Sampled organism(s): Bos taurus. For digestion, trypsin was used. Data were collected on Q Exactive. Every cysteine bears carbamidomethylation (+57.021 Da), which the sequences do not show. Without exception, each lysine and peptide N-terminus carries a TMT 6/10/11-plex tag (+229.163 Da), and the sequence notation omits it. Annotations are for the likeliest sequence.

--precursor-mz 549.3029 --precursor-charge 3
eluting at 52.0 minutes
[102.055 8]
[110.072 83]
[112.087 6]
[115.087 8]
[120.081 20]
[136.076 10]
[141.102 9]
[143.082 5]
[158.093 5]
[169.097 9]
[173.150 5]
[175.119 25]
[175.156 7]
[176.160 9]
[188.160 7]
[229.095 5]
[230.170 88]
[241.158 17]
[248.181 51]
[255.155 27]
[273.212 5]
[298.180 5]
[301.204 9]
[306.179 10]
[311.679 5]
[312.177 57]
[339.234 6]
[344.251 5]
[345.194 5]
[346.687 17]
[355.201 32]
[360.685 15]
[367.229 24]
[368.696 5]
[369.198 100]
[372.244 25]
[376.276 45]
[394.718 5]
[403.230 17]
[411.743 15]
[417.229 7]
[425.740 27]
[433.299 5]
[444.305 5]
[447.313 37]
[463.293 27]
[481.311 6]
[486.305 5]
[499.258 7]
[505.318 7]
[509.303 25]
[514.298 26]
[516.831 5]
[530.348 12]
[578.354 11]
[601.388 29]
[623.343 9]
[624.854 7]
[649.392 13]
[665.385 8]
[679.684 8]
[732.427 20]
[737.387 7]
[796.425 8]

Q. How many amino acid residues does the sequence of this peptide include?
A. Peptide length = 11 residues.

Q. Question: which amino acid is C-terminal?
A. Lysine, K.

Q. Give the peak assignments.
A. y1 at 376.276, y2 at 447.313, y3 at 578.354, y4 at 649.392, y5 at 796.425, b1 at 301.204, b2 at 372.244, b3 at 509.303, b3^2 at 255.155, b4 at 623.343, b4^2 at 312.177, b5 at 737.387, b5^2 at 369.198, b6^2 at 425.740, b7^2 at 499.258, y5-64 at 732.427, b5-17^2 at 360.685, b6-17^2 at 417.229, a1 at 273.212, a2 at 344.251, a3 at 481.311, NN internal at 229.095, immonium H at 110.072, tag ion at 230.170

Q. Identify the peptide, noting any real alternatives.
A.
1. AAHNNLM[Oxidation]AMAK, probability 99%

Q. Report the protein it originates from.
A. Complement component 4A (C4A, A0AAA9S3H4), residues 1210 to 1220.

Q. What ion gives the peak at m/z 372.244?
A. At m/z 372.244: b2, corresponding to the first 2 residues (AA), charge 1+.

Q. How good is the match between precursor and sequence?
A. Calculated m/z: 549.3021; error: +1.4 ppm.

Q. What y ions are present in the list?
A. y1, y2, y3, y4 and y5.